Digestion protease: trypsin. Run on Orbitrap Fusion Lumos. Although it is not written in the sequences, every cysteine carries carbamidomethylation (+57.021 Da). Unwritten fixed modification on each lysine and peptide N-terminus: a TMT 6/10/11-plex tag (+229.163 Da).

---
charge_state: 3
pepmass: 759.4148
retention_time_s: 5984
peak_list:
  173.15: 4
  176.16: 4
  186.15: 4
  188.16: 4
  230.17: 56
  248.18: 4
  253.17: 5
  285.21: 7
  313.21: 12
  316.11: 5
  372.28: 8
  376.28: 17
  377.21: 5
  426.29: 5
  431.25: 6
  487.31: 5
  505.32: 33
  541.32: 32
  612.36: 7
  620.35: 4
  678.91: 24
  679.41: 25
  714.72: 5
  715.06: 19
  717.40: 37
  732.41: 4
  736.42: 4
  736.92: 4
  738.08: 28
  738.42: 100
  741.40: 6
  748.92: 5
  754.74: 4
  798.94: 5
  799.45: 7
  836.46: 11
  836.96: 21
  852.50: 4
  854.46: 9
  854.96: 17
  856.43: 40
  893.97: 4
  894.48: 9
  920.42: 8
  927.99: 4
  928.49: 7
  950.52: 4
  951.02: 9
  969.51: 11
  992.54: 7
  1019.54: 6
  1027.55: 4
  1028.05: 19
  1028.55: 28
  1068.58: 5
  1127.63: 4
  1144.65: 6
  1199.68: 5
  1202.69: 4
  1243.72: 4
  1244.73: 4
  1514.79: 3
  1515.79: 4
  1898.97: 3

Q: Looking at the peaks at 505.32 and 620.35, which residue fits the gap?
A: That is a gap of 115.03, so it matches aspartate (D) (residue mass 115.03).

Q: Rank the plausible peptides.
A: M[Oxidation]LDAEDIVGTLRPDEK
Probability: 0.99
Also possible: none

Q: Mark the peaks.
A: 230.17 [tag ion], 856.43 [b6-CH4SO], 717.40 [y4], 505.32 [y2], 541.32 [b3-CH4SO], 738.08 [parent-CH4SO+++], 679.41 [y10++ isotope], 678.91 [y10++], 836.96 [y13++ isotope], 376.28 [y1], 836.46 [y13++], 969.51 [b7-CH4SO], 951.02 [y15++ isotope], 920.42 [b6], 612.36 [b4-CH4SO], 741.40 [b5-CH4SO], 1144.65 [y8], 426.29 [b2-CH4SO], 1068.58 [b8-CH4SO], 377.21 [b1], 253.17 [y2++], 316.11 [internal DAE], 487.31 [y2-H2O], 736.92 [y11++ isotope], 736.42 [y11++], 620.35 [y3], 950.52 [y15++], 1244.73 [y9 isotope], 1127.63 [y8-NH3], 1243.72 [y9], 893.97 [y14++]

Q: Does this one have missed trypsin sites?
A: The peptide contains none.

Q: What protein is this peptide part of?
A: Actinin alpha 4 (Actn4, E9Q2W9), residues 241 to 256.

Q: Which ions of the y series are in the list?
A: y1, y2, y3, y4, y8, y9, y10, y11, y13, y14 and y15.

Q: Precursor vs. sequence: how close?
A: The calculated m/z is 759.4118, so the error is +4.0 ppm.